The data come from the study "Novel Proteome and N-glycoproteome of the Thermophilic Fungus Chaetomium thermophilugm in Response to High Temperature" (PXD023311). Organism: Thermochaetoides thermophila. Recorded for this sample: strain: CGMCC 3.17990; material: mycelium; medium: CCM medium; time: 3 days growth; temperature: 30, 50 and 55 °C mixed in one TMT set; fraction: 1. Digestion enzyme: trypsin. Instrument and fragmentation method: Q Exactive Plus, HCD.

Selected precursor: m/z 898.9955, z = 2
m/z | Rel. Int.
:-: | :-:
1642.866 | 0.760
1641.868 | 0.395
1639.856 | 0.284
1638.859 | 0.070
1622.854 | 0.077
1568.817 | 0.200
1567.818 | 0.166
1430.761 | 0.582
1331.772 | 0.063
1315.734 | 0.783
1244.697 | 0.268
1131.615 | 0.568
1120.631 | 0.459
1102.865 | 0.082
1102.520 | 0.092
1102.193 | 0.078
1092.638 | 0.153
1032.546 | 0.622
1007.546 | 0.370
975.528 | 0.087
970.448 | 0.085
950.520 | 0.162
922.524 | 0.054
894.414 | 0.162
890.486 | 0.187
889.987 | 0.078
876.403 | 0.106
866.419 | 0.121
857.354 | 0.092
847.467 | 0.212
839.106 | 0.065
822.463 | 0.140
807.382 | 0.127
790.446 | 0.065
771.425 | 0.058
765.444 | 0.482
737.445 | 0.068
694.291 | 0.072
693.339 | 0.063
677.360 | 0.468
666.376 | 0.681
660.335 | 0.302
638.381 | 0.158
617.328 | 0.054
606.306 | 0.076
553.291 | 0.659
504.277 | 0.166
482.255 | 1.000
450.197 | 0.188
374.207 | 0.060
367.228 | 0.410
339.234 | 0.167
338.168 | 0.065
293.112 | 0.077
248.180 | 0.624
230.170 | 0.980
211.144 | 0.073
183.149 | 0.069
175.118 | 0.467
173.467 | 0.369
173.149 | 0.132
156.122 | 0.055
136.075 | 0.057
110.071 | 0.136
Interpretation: [TMT6plex]-HDAIVGQGIPIYER
Confidence: 0.99
Mods: a TMT 6/10/11-plex tag on the N-terminus
Monoisotopic mass: 1795.9784 Da
Mass error: -1.1 ppm
Intensity explained: 71%
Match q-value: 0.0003
Source protein: Uncharacterized protein (CTHT_0028760, G0S7T6)
Organism: Chaetomium thermophilum
Observed mass: 1795.976 Da
Residues the ladder does not order: P10-E13
Ions assigned: 110.071 imm H, 136.075 imm Y, 175.118 y1, 183.149 int. IP-CO, 211.144 int. IP, 230.170 cleaved tag, 293.112 int. YE, 339.234 a1, 367.228 b1, 374.207 int. PIY, 450.197 y3-NH3, 482.255 b2, 504.277 b8++, 553.291 b3, 638.381 a4, 660.335 y5-NH3, 666.376 b4, 677.360 y5, 737.445 a5, 765.444 b5, 790.446 y6, 822.463 b6, 847.467 y7, 889.987 p-H2O++, 890.486 p-NH3++, 922.524 a7, 950.520 b7, 975.528 y8, 1007.546 b8, 1032.546 y9, 1092.638 a9, 1120.631 b9, 1131.615 y10, 1244.697 y11, 1315.734 y12, 1430.761 y13